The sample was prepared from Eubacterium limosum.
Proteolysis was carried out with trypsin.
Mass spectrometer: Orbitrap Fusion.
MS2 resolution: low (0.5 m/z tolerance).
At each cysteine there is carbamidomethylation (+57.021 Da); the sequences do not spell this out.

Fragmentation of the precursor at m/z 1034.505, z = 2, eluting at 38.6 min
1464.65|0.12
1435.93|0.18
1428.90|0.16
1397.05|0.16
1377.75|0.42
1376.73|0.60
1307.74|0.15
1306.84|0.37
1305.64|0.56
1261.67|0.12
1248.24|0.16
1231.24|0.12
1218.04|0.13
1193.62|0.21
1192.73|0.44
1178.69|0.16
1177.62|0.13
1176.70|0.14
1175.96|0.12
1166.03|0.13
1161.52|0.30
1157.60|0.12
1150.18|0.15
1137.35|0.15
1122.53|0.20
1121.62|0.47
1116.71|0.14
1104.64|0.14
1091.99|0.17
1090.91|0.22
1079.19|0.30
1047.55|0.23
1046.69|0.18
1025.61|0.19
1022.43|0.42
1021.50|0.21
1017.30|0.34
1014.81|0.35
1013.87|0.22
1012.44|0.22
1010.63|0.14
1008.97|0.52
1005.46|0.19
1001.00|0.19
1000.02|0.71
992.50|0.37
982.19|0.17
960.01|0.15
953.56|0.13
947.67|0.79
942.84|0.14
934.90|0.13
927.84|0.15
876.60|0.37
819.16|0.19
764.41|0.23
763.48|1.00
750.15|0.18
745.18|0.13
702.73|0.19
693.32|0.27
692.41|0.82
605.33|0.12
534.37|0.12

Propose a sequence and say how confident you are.
IACCEQMEVALASAFVLR, probability 99%

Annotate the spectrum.
* 534.37 = y4
* 605.33 = y5
* 692.41 = y6
* 763.48 = y7
* 876.60 = y8
* 947.67 = y9
* 1046.69 = y10
* 1306.84 = y12
* 1022.43 = b8
* 1121.62 = b9
* 1305.64 = b11
* 1376.73 = b12
* 1005.46 = b8-NH3
* 1025.61 = p-H2O++
* 693.32 = y6 isotope
* 764.41 = y7 isotope
* 1122.53 = b9 isotope
* 1307.74 = y12 isotope
* 1377.75 = b12 isotope